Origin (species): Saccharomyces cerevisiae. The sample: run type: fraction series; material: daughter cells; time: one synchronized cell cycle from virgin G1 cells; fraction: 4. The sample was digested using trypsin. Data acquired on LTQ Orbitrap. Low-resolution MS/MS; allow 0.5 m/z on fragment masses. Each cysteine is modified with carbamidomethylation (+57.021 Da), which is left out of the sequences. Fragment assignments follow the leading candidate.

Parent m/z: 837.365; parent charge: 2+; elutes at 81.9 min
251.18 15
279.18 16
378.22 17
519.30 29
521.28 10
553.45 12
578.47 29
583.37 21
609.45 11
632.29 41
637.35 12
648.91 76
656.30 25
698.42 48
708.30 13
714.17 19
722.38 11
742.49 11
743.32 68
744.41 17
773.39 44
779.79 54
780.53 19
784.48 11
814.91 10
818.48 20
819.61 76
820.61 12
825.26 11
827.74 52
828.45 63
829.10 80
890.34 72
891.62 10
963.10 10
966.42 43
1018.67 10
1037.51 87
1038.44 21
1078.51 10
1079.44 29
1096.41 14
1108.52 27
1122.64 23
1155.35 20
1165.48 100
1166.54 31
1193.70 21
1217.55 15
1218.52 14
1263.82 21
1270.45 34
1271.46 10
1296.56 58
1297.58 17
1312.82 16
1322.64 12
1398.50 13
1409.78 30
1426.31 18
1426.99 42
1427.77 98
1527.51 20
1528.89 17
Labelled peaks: {"a2": 251.18, "b2": 279.18, "b3": 378.22, "y4": 519.30, "b10(2+)": 578.47, "y10(2+)": 583.37, "b6": 637.35, "y11(2+)": 648.91, "y5": 656.30, "y12(2+)": 698.42, "y6": 743.32, "y6 isotope": 744.41, "y13(2+)": 779.79, "p-18(2+)": 828.45, "y7": 890.34, "y8": 1037.51, "y8 isotope": 1038.44, "y9": 1108.52, "b10": 1155.35, "y10": 1165.48, "y10 isotope": 1166.54, "b11": 1270.45, "b11 isotope": 1271.46, "y11": 1296.56, "y11 isotope": 1297.58, "b12": 1398.50, "b13": 1527.51}
Plausible peptides:
* DYVMGAFFSHDQEK, probability 99%
Modifications: none
Molecular formula: C75H104N18O24S
Matched intensity: 52%
Cleavages seen: 13 of 13
Protein's organism: Saccharomyces cerevisiae
Precursor neutral mass: 1672.715 Da
Stretches of unproven order: none